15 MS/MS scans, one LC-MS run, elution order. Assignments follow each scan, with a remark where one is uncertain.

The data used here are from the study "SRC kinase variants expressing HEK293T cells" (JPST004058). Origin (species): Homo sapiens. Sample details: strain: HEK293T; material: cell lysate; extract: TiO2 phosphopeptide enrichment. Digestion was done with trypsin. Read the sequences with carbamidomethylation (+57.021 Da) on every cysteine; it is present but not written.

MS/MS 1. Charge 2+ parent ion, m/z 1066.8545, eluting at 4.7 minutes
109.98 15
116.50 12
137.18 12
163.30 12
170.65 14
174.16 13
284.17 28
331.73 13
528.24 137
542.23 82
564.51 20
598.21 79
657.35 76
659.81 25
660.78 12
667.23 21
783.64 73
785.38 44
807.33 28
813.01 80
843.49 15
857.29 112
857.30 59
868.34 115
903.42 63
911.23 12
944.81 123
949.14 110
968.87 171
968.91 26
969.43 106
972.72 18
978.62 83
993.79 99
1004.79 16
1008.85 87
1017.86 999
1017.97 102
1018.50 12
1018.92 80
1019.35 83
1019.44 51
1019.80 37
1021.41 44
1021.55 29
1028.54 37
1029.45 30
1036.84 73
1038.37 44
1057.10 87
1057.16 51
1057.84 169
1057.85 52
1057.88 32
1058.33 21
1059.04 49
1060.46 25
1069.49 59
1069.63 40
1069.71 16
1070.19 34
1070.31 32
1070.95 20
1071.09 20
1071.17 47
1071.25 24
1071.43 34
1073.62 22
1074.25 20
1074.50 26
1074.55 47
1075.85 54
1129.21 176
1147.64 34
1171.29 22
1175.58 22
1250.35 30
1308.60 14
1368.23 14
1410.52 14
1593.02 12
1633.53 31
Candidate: DDS[Phospho]HS[Phospho]AEDSEDEKEDHK
Chance of being right: 35%
Alternative assignments: DDS[Phospho]HSAEDS[Phospho]EDEKEDHK (confidence 35%); DDSHS[Phospho]AEDS[Phospho]EDEKEDHK (confidence 20%)
Peaks accounted for (top candidate):
284.17: y2
528.24: y4
785.38: y6
1029.45: y8
868.34: y14++
993.79: b16++
1250.35: b11-H3PO4
944.81: b16-H3PO4++
1017.86: parent-H3PO4++
1057.84: parent-H2O++
1058.33: parent-NH3++

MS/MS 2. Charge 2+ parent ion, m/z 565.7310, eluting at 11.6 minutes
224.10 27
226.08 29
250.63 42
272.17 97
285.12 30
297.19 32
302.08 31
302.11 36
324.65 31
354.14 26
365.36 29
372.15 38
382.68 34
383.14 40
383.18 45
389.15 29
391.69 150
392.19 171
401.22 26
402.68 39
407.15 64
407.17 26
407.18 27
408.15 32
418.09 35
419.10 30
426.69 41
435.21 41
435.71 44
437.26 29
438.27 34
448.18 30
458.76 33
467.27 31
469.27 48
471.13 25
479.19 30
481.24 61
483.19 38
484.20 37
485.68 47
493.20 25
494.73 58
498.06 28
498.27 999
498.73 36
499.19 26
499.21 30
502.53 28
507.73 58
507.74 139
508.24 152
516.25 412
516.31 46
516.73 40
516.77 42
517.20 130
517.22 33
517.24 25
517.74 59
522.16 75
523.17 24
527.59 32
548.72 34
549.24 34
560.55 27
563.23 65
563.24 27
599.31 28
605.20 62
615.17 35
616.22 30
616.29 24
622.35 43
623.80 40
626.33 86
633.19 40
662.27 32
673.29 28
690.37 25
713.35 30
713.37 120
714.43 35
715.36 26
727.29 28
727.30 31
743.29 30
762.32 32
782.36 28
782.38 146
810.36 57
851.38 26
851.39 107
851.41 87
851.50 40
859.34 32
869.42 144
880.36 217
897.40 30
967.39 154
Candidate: YSS[Phospho]SQPEPR
Chance of being right: 85%
Alternative assignments: YSSS[Phospho]QPEPR (confidence 15%)
Peaks accounted for (top candidate):
272.17: y2
401.22: y3
498.27: y4
626.33: y5
713.35: y6
880.36: y7
967.39: y8
484.20: y8++
633.19: b5
481.24: y4-NH3
782.38: y7-H3PO4
391.69: y7-H3PO4++
869.42: y8-H3PO4
435.21: y8-H3PO4++
407.15: b4-H3PO4
615.17: b5-H2O
605.20: a5
516.73: parent-H3PO4++

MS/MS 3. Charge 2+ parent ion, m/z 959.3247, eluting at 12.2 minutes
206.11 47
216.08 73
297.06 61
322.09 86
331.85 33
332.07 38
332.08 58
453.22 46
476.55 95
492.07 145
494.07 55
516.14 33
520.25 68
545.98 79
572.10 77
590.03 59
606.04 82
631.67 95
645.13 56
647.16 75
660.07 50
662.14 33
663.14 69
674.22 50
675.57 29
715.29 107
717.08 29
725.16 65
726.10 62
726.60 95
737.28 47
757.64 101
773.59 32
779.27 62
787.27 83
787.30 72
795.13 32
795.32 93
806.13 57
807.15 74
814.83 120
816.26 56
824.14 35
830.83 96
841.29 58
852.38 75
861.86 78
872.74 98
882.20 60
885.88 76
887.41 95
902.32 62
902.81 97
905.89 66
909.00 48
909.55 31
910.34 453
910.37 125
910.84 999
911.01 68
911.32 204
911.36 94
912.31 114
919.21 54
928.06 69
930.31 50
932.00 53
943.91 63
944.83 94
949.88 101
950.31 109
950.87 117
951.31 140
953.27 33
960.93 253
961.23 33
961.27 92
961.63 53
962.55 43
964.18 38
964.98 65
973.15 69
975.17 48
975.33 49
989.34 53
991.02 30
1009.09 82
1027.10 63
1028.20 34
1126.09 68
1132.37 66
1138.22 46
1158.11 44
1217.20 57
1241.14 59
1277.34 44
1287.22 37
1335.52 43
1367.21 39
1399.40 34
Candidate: KSDAS[Phospho]DMNSDTS[Phospho]PSCR
Chance of being right: 20%
Alternative assignments: KSDAS[Phospho]DMNSDTSPS[Phospho]CR (confidence 20%); KS[Phospho]DASDMNSDTS[Phospho]PSCR (confidence 10%); KS[Phospho]DASDMNSDTSPS[Phospho]CR (confidence 10%)
Peaks accounted for (top candidate):
787.27: y6
902.32: y7
989.34: y8
1399.40: b12
910.34: parent-H3PO4++
950.31: parent-H2O++

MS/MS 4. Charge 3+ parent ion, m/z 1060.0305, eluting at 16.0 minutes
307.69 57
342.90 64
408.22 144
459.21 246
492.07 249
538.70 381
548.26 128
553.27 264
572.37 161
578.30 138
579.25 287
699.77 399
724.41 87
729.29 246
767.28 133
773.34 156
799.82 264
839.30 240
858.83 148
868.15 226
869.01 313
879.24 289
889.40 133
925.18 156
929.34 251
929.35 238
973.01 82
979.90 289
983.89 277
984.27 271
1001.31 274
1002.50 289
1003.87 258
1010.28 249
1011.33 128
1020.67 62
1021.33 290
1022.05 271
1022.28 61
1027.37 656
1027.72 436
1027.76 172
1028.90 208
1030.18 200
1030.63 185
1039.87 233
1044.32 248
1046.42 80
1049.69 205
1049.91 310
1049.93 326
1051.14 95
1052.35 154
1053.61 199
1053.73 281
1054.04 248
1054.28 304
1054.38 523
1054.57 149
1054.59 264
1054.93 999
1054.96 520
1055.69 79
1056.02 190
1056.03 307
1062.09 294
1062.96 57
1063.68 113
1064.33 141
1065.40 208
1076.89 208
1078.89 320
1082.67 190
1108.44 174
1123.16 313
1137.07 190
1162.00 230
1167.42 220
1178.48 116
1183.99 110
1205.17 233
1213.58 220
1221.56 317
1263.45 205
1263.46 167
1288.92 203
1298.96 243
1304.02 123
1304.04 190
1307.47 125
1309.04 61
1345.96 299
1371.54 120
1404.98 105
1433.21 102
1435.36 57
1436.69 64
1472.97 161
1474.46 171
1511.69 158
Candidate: DSGNNS[Phospho]GDQATEEEEGGY[Phospho]SCGTAESHDSK
Chance of being right: 30%
Alternative assignments: DSGNNS[Phospho]GDQAT[Phospho]EEEEGGYSCGTAESHDSK (confidence 5%); DSGNNSGDQAT[Phospho]EEEEGGY[Phospho]SCGTAESHDSK (confidence 5%)
Peaks accounted for (top candidate):
773.34: y7
1178.48: y11
1076.89: y19++
1345.96: y24++
1472.97: b27++
1167.42: y21-H2O++
1027.37: parent-H3PO4+++

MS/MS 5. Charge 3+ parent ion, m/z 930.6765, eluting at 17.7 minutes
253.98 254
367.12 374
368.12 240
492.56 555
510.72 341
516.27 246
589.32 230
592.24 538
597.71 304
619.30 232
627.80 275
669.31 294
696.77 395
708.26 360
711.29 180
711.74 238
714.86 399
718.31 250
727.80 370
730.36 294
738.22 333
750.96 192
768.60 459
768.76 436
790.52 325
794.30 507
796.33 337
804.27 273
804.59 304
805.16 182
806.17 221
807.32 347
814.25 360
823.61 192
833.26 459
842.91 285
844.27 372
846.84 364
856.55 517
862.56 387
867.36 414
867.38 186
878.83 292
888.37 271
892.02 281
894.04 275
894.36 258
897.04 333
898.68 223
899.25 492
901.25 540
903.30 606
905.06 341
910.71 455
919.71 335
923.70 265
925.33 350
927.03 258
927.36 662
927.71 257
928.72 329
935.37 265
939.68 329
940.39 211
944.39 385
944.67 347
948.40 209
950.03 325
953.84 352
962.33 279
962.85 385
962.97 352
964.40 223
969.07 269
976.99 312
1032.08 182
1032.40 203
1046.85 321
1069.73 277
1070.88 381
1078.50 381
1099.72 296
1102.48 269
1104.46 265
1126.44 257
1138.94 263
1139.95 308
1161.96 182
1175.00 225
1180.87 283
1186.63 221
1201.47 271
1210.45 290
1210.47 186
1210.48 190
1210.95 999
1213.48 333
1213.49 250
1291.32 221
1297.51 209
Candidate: RYESY[Phospho]GMHSDDDANSDASSACSER
Chance of being right: 45%
Alternative assignments: RY[Phospho]ESYGMHSDDDANSDASSACSER (confidence 10%)
Peaks accounted for (top candidate):
796.33: y7
867.36: y8
592.24: y11++
768.76: b12++
804.27: b13++
962.33: b16++

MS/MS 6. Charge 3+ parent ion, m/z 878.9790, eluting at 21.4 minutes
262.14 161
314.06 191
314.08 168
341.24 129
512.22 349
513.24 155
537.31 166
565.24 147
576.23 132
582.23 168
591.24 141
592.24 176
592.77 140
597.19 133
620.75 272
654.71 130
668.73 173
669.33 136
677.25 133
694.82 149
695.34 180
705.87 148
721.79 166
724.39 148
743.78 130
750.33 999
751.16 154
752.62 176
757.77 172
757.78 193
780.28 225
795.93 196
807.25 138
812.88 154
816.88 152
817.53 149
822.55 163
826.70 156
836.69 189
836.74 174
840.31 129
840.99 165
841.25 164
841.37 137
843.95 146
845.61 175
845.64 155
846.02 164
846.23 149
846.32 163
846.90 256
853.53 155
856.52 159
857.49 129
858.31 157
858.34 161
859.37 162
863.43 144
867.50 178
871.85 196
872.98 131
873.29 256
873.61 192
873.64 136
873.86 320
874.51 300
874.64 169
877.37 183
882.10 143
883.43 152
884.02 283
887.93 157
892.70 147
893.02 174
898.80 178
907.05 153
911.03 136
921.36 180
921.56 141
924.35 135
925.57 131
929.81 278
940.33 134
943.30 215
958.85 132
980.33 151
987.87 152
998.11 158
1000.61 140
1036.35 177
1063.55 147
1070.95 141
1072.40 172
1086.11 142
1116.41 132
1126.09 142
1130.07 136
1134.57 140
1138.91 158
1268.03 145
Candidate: ERDS[Phospho]ELS[Phospho]DTDSGCCLGQSESDK
Chance of being right: 30%
Alternative assignments: ERDSELS[Phospho]DTDS[Phospho]GCCLGQSESDK (confidence 15%); ERDSELS[Phospho]DT[Phospho]DSGCCLGQSESDK (confidence 15%); ERDS[Phospho]ELSDTDS[Phospho]GCCLGQSESDK (confidence 10%)
Peaks accounted for (top candidate):
262.14: y2
565.24: y5
750.33: y7
863.43: y8
512.22: y9++
592.24: y10++
620.75: y11++
721.79: y13++
597.19: b9++
654.71: b10++
943.30: b15++
757.77: b13-H3PO4++
846.32: parent-H3PO4+++
872.98: parent-H2O+++
873.29: parent-NH3+++

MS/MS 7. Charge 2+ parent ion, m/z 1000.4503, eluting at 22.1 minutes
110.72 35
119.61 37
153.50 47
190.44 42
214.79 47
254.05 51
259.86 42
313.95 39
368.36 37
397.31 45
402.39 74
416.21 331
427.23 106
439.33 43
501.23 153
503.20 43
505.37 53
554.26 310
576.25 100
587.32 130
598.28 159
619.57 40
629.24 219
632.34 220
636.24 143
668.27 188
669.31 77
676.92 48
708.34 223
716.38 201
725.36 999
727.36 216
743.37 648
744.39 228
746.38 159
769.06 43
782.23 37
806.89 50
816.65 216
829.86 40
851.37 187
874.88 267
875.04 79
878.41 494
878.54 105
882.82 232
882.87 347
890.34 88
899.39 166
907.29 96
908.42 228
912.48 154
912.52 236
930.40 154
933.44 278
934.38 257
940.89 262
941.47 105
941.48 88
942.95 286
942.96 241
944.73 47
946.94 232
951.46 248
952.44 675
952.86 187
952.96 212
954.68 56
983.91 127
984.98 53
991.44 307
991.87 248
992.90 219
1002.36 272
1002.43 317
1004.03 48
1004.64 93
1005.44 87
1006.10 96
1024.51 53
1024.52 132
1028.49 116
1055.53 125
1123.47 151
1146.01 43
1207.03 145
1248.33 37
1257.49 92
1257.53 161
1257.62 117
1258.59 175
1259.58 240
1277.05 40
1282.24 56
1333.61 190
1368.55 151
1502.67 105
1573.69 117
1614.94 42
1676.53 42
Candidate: LAGGQTSQPTT[Phospho]PLTS[Phospho]PQR
Chance of being right: 70%
Alternative assignments: LAGGQTSQPTT[Phospho]PLT[Phospho]SPQR (confidence 10%); LAGGQTSQPT[Phospho]TPLTS[Phospho]PQR (confidence 10%)
Peaks accounted for (top candidate):
668.27: y5
878.41: y7
1257.53: y10
1573.69: y13
851.37: y14++
427.23: b5
743.37: b8
941.47: b10
1368.55: y11-NH3
899.39: y16-H2O++
598.28: b7-NH3
725.36: b8-H2O
1024.51: b11-H3PO4
1502.67: b15-H3PO4
951.46: parent-H3PO4++
991.44: parent-H2O++
576.25: internal PLTS[Phospho]P

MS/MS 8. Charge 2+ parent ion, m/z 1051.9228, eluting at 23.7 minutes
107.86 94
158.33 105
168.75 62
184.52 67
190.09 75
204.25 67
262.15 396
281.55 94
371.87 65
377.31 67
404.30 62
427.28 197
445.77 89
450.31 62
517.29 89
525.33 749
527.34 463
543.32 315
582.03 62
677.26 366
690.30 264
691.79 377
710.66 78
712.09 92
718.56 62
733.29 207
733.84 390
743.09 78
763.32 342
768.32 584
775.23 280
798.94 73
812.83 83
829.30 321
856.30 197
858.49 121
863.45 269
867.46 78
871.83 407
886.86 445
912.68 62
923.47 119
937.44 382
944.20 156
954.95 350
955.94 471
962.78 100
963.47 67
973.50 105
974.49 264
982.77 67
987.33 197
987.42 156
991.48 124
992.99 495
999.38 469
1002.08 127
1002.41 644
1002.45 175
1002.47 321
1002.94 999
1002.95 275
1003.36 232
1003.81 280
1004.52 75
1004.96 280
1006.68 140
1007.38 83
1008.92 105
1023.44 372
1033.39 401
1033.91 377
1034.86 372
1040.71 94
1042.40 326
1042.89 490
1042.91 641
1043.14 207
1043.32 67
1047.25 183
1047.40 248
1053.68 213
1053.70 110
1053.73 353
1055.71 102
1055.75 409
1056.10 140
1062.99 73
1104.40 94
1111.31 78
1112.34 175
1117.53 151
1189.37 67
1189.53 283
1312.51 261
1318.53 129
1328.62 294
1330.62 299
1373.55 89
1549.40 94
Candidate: [Acetyl]-AAGGDHGS[Phospho]PDSYRS[Phospho]PLASR
Chance of being right: 60%
Alternative assignments: [Acetyl]-AAGGDHGS[Phospho]PDSY[Phospho]RSPLASR (confidence 15%); [Acetyl]-AAGGDHGS[Phospho]PDS[Phospho]YRSPLASR (confidence 10%)
Peaks accounted for (top candidate):
262.15: y2
543.32: y5
1328.62: y11
775.23: b8
987.33: b10
829.30: b15++
677.26: b8-H3PO4
1002.94: parent-H3PO4++
1042.91: parent-H2O++

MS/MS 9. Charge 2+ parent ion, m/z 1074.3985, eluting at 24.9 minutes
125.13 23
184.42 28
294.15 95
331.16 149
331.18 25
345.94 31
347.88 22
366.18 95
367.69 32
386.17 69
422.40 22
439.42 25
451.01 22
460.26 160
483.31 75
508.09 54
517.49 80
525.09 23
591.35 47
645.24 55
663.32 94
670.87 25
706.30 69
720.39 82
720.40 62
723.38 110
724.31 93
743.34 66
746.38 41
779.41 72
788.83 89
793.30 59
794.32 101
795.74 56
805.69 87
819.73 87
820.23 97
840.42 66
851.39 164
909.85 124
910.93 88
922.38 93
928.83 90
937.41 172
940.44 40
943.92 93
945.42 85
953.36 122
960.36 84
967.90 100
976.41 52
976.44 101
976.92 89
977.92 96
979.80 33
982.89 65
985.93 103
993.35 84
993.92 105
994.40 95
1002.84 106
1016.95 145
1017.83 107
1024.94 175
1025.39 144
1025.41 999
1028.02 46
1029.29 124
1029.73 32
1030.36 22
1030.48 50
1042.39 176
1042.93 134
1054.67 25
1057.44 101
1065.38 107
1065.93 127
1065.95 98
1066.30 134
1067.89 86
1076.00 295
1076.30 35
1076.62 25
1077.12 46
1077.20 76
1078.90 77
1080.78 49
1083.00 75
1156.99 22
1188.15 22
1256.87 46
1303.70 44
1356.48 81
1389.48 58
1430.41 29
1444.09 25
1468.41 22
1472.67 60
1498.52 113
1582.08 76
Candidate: NDREYDS[Phospho]GDT[Phospho]DEIIAM[Oxidation]K
Chance of being right: 70%
Alternative assignments: NDREY[Phospho]DS[Phospho]GDTDEIIAM[Oxidation]K (confidence 10%); NDREY[Phospho]DSGDT[Phospho]DEIIAM[Oxidation]K (confidence 5%)
Peaks accounted for (top candidate):
294.15: y2
591.35: y5
720.40: y6
386.17: b3
793.30: b6
1025.41: parent-H3PO4++
1042.39: parent-CH4SO++
1065.38: parent-H2O++

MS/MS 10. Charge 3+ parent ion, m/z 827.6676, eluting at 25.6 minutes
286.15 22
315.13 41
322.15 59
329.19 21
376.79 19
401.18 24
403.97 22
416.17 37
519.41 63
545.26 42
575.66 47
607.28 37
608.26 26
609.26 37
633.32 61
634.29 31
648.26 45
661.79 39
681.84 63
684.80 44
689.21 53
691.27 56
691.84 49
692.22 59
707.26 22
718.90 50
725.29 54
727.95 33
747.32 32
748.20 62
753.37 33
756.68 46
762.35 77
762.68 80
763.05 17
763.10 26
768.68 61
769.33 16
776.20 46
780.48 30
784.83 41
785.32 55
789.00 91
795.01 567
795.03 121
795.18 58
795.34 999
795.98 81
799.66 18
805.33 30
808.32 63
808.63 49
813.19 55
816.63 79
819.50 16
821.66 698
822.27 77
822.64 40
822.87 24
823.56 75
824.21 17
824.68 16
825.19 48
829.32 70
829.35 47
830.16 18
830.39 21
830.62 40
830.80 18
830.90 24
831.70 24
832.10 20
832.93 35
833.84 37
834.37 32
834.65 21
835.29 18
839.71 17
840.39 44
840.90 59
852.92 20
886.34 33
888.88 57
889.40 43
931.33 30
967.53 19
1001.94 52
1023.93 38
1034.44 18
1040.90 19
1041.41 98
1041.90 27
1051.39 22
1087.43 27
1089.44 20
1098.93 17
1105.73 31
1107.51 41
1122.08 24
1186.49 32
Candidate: ERDHS[Phospho]PTPSVFNS[Phospho]DEERYR
Chance of being right: 55%
Alternative assignments: ERDHS[Phospho]PTPSVFNSDEERY[Phospho]R (confidence 30%)
Peaks accounted for (top candidate):
648.26: y9++
888.88: y14++
1040.90: y16++
286.15: b2
401.18: b3
1087.43: b9
1186.49: b10
1089.44: y17-H2O++
795.01: parent-H3PO4+++
821.66: parent-H2O+++
795.34: parent-H3PO4+++ M+1

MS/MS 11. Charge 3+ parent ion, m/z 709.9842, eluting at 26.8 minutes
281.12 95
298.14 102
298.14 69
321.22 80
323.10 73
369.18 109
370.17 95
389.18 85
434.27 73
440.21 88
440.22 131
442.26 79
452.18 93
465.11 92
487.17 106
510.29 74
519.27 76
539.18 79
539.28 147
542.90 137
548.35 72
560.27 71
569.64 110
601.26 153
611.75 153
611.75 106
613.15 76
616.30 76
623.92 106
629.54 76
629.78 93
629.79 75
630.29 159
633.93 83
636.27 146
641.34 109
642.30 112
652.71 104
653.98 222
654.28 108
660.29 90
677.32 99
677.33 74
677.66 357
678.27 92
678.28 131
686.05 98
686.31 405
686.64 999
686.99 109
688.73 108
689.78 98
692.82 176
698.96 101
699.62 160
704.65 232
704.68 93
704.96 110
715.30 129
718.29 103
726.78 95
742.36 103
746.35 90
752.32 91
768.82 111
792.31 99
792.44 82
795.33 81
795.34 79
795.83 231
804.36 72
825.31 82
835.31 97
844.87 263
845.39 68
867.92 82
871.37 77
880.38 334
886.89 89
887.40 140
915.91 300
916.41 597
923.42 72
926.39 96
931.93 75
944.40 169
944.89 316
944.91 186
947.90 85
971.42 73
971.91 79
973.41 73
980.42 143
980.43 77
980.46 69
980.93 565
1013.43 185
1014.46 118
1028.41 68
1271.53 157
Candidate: APEAAVSEDGKS[Phospho]DDELLSSK
Chance of being right: 65%
Alternative assignments: APEAAVSEDGKSDDELLS[Phospho]SK (confidence 20%); APEAAVSEDGKSDDELLSS[Phospho]K (confidence 10%)
Peaks accounted for (top candidate):
434.27: y4
629.78: y11++
795.33: y14++
844.87: y15++
880.38: y16++
915.91: y17++
980.43: y18++
686.31: y19+++
298.14: b3
369.18: b4
440.22: b5
539.28: b6
611.75: b12++
726.78: b14++
947.90: b18++
746.35: y14-H3PO4++
871.37: y16-H2O++
971.42: y18-H2O++
971.91: y18-NH3++
677.32: parent-H3PO4+++
916.41: y17++ M+1

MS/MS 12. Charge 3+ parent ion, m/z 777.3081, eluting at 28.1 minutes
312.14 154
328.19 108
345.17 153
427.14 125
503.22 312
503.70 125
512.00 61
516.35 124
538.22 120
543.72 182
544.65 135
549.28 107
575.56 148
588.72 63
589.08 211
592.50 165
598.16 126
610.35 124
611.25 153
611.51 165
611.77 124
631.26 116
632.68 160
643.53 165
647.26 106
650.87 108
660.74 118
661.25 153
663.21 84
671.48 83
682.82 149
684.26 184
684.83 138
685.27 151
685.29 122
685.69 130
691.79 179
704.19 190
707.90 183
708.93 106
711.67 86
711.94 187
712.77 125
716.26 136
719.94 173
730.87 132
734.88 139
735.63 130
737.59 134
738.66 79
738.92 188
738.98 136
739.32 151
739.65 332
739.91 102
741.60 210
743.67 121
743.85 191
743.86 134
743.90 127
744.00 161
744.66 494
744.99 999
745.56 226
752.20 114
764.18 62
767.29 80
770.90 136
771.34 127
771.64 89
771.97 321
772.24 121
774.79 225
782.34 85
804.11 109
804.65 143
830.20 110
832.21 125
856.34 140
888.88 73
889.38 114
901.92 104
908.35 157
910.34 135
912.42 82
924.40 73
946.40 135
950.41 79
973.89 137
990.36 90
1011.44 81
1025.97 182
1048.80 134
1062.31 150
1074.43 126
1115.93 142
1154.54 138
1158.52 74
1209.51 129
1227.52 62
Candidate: TPEQYYQTFS[Phospho]PSSSHS[Phospho]PAR
Chance of being right: 50%
Alternative assignments: TPEQYYQTFSPSSS[Phospho]HS[Phospho]PAR (confidence 10%); TPEQYYQTFSPSS[Phospho]SHS[Phospho]PAR (confidence 10%); TPEQYYQTFSPS[Phospho]SSHS[Phospho]PAR (confidence 10%)
Peaks accounted for (top candidate):
647.26: y5
908.35: y8
503.22: y9++
774.79: y13++
856.34: y14++
782.34: b6
1011.44: b8
1158.52: b9
549.28: y5-H3PO4
1074.43: y10-H3PO4
611.25: y11-H3PO4++
888.88: y15-H3PO4++
1227.52: b10-H3PO4
744.66: parent-H3PO4+++
771.64: parent-NH3+++
744.99: parent-H3PO4+++ M+1
889.38: y15-H3PO4++ M+1

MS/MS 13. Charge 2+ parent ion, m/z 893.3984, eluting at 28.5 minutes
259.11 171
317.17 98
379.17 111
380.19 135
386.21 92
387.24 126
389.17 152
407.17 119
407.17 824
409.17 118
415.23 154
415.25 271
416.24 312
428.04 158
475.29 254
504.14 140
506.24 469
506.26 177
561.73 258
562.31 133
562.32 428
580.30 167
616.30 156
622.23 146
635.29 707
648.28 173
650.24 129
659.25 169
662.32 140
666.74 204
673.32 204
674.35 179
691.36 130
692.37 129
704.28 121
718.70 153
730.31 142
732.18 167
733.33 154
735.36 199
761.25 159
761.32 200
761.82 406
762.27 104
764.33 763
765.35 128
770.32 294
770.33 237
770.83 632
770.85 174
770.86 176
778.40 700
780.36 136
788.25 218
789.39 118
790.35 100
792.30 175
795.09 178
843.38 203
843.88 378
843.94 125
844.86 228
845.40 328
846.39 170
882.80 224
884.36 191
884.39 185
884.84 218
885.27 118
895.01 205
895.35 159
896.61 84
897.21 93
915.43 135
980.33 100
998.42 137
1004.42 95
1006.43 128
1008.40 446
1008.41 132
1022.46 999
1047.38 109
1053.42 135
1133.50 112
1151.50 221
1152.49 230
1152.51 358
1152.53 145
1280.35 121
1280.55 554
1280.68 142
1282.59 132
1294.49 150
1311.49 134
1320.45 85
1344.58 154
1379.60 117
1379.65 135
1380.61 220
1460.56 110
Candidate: VFCVEEEDSESSLQK
Chance of being right: 99%
Peaks accounted for:
475.29: y4
562.32: y5
691.36: y6
778.40: y7
1022.46: y9
1151.50: y10
1280.55: y11
1379.60: y12
770.33: y13++
843.88: y14++
407.17: b3
506.24: b4
635.29: b5
764.33: b6
1008.40: b8
1311.49: b11
1133.50: y10-H2O
761.32: y13-H2O++
761.82: y13-NH3++
389.17: b3-H2O
884.39: parent-H2O++

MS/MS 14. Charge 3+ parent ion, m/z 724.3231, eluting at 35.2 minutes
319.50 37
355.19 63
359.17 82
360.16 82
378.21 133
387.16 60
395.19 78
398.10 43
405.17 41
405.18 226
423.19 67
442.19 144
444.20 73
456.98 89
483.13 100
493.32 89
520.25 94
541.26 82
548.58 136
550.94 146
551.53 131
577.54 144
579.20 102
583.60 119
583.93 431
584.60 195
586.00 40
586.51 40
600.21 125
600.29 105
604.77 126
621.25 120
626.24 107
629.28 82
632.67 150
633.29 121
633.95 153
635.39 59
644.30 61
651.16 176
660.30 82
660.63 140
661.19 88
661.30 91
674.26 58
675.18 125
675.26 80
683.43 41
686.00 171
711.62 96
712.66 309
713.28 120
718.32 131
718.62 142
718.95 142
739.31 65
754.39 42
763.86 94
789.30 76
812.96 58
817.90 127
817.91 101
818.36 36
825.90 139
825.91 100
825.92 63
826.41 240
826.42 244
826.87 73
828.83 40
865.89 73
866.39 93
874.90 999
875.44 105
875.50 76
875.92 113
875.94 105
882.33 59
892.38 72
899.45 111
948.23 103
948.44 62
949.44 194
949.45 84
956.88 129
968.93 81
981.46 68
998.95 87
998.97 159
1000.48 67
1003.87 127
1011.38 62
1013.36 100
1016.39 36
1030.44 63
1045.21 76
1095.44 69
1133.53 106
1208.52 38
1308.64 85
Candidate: SSTFPQTDVLS[Phospho]SSLEAEHR
Chance of being right: 35%
Alternative assignments: SSTFPQTDVLSSS[Phospho]LEAEHR (confidence 30%); SSTFPQTDVLSS[Phospho]SLEAEHR (confidence 25%)
Peaks accounted for (top candidate):
754.39: y6
1095.44: y9
1208.52: y10
604.77: y10++
874.90: y15++
948.44: y16++
998.95: y17++
423.19: b4
520.25: b5
825.90: y15-H3PO4++
865.89: y15-H2O++
866.39: y15-NH3++
899.45: y16-H3PO4++
405.18: b4-H2O
718.32: parent-H2O+++
442.19: internal PQTD
826.41: y15-H3PO4++ M+1

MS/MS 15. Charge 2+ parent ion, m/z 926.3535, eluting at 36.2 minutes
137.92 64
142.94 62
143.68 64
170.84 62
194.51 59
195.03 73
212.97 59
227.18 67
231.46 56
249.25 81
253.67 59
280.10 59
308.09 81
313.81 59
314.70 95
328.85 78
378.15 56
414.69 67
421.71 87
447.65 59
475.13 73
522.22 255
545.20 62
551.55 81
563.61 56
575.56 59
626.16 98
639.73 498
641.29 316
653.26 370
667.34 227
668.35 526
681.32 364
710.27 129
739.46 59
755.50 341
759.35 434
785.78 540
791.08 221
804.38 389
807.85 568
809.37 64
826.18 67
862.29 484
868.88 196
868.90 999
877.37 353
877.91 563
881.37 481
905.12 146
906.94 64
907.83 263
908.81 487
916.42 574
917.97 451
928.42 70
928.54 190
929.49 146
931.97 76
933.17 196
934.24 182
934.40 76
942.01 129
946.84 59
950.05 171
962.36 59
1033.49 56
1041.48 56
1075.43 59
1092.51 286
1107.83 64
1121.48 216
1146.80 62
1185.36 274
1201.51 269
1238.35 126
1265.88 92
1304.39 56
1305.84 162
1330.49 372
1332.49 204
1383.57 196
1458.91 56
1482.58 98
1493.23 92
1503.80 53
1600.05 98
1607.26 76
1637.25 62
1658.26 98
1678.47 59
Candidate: KDDYEY[Phospho]CMSEYLR
Chance of being right: 70%
Alternative assignments: KDDY[Phospho]EYCMSEYLR (confidence 20%)
Peaks accounted for (top candidate):
667.34: y5
1330.49: y9
862.29: y12++
522.22: b4
447.65: b6++
1185.36: b8
877.37: parent-H3PO4++